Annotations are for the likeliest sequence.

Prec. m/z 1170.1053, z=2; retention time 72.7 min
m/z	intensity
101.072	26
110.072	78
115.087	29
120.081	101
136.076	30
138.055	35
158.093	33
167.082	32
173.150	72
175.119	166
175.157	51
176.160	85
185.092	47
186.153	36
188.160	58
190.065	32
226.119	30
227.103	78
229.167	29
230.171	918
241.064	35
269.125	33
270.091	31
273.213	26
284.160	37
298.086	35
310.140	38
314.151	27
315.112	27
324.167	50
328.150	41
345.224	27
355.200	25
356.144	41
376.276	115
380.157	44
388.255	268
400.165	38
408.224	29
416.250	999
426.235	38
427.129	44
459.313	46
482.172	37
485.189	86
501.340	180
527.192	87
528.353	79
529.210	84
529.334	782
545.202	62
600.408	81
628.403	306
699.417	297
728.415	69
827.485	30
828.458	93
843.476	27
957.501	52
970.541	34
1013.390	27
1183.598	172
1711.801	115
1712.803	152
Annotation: {"158.093": "y1-NH3", "167.082": "int PS-H2O", "175.119": "y1", "185.092": "int PS", "227.103": "int EP", "230.171": "whole tag", "269.125": "int PGGG", "284.160": "int PSV", "345.224": "y3", "355.200": "int PSVA", "356.144": "int EPE", "388.255": "a1", "400.165": "int PGGGM", "416.250": "b1", "426.235": "int PSVAA", "485.189": "int EPEE", "501.340": "a2", "529.210": "int PGGGME", "529.334": "b2", "600.408": "a3", "628.403": "b3", "699.417": "y7", "828.458": "y8", "957.501": "y9", "1183.598": "y11", "1711.801": "y17", "1712.803": "y17+i"}
Best candidate: (tmt)-WIVPGGGMEPEEEPSVAAVR
Posterior probability: 90%
Other candidates: none found
Modifications: a TMT 6/10/11-plex tag on the N-terminus | Matched intensity: 75% | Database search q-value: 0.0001 | Measured neutral mass: 2338.196 Da | Order taken from the database: P4-E9, P10-E11, P14-A17, A18-V19

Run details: The sample under study is from Mus musculus. Sample conditions: material: skeletal muscle. Digested with trypsin. Data acquired on Q Exactive HF.